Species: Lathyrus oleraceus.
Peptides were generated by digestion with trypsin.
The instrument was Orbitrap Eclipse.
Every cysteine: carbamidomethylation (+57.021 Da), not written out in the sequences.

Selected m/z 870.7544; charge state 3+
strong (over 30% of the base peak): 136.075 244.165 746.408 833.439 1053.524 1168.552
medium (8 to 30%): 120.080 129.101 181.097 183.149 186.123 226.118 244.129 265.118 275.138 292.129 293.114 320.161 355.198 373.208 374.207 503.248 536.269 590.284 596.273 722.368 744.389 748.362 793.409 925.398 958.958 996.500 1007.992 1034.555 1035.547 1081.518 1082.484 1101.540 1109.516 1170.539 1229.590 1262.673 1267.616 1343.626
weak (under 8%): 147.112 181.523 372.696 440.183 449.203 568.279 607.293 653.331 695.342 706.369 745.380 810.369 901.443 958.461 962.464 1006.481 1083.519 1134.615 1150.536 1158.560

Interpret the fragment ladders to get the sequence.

The precursor at m/z 870.7544, charge 3+, has a neutral mass of 2609.241 Da.

From the C-terminus, the y series, with water plus one proton (19.018) as its origin:
y1 147.112: +128.094 = K
y2 244.165: +97.053 = P
y3 373.208: +129.043 = E
y4 536.269: +163.061 = Y
y6 746.408: +210.139 = possibly L/I + P (order not shown)
y7 833.439: +87.031 = S
y8 996.500: +163.061 = Y
y9 1053.524: +57.024 = G
y10 1168.552: +115.028 = D
y11 1267.616: +99.064 = V
Last y ion to whole peptide (MH+): 1342.63 = unidentified residues

With a proton (1.007) as the starting point, the b ladder from the N-terminus reads:
b ion 320.161: +319.154 = possibly R + Y (order not shown)
b ion 449.203: +129.042 = maybe E
b ion 596.273: +147.070 = F
b ion 695.342: +99.069 = V
b ion 810.369: +115.027 = D
b ion 1101.540: +291.171 = possibly K + Y (order not shown)
b ion 1158.560: +57.020 = G
b ion 1229.590: +71.030 = A
b ion 1343.626: +114.036 = N

Reading, N- to C-terminus: <gap 319.154><gap 129.042>FVD<gap 291.171>GANVDGYS<gap 210.139>YEPK (unresolved stretches are given as masses).

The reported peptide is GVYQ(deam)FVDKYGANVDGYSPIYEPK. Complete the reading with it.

- GVY: calculated 319.153, observed 319.154
- Q(deam): calculated 129.043, observed 129.042
- KY: calculated 291.158, observed 291.171
- PI: calculated 210.137, observed 210.139
Calculated mass 2609.233 Da; observed 2609.241 Da.

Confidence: very high, 99%
What each peak is:
mz,ion
147.112,y1
244.165,y2
373.208,y3
536.269,y4
746.408,y6
833.439,y7
996.500,y8
1053.524,y9
1168.552,y10
1267.616,y11
958.461,y17 2+
1007.992,y18 2+
1081.518,y19 2+
320.161,b3
449.203,b4
596.273,b5
695.342,b6
810.369,b7
1101.540,b9
1158.560,b10
1229.590,b11
1343.626,b12
355.198,y3-H2O
1150.536,y10-H2O
1083.519,b9-H2O
129.101,a2
568.279,a5
244.129,DK internal
265.118,YQ(deam)-CO internal
292.129,YGA internal
293.114,YQ(deam) internal
374.207,PIY internal
440.183,YQ(deam)F internal
503.248,PIYE internal
120.080,F immonium
136.075,Y immonium
958.958,y17 2+ iso1